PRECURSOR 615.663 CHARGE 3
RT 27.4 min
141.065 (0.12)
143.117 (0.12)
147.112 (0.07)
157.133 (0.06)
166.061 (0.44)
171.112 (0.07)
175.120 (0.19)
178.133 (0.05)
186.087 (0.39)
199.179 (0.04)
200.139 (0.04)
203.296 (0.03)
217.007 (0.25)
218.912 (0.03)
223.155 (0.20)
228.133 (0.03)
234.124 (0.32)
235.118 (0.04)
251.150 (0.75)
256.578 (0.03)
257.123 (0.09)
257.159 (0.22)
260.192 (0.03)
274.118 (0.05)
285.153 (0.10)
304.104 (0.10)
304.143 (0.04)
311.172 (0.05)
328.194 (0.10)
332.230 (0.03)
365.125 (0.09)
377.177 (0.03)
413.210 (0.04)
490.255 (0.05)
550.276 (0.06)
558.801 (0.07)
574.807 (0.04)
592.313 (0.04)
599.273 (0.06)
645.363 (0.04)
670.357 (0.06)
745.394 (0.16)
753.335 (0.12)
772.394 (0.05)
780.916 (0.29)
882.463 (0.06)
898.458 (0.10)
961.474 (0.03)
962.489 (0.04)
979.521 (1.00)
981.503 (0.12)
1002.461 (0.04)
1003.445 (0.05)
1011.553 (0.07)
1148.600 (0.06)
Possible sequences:
1) GGAVAGNVAHILDSNHGKK - very strong, 99%
Modified residues: none; Elemental formula: C78H129N27O25; Explained intensity: 25%; Cleavages seen: 10 of 18; Protein match: Superkiller complex protein 3 (SKIC3, A0A3Q1M8Y4); Species: Bos taurus; Observed mass: 1843.967 Da
Ion assignments:
141.065 (0.12) <unknown>
143.117 (0.12) <unknown>
147.112 (0.07) <y1>
157.133 (0.06) <unknown>
166.061 (0.44) <unknown>
171.112 (0.07) <unknown>
175.120 (0.19) <unknown>
178.133 (0.05) <unknown>
186.087 (0.39) <b3>
199.179 (0.04) <unknown>
200.139 (0.04) <unknown>
203.296 (0.03) <unknown>
217.007 (0.25) <unknown>
218.912 (0.03) <unknown>
223.155 (0.20) <unknown>
228.133 (0.03) <int(GAV)>
234.124 (0.32) <unknown>
235.118 (0.04) <unknown>
251.150 (0.75) <unknown>
256.578 (0.03) <unknown>
257.123 (0.09) <unknown>
257.159 (0.22) <a4>
260.192 (0.03) <unknown>
274.118 (0.05) <unknown>
285.153 (0.10) <b4>
304.104 (0.10) <unknown>
304.143 (0.04) <unknown>
311.172 (0.05) <unknown>
328.194 (0.10) <unknown>
332.230 (0.03) <y3>
365.125 (0.09) <unknown>
377.177 (0.03) <unknown>
413.210 (0.04) <b6>
490.255 (0.05) <unknown>
550.276 (0.06) <unknown>
558.801 (0.07) <unknown>
574.807 (0.04) <y10++>
592.313 (0.04) <unknown>
599.273 (0.06) <unknown>
645.363 (0.04) <unknown>
670.357 (0.06) <y6>
745.394 (0.16) <y14++>
753.335 (0.12) <unknown>
772.394 (0.05) <y15-NH3++>
780.916 (0.29) <y15++>
882.463 (0.06) <unknown>
898.458 (0.10) <y8>
961.474 (0.03) <unknown>
962.489 (0.04) <unknown>
979.521 (1.00) <unknown>
981.503 (0.12) <unknown>
1002.461 (0.04) <unknown>
1003.445 (0.05) <unknown>
1011.553 (0.07) <y9>
1148.600 (0.06) <y10>

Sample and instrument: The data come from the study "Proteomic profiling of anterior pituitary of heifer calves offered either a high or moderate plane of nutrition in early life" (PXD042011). organism=Bos taurus. The protease here was trypsin. How were the spectra acquired? On Q Exactive HF, using HCD.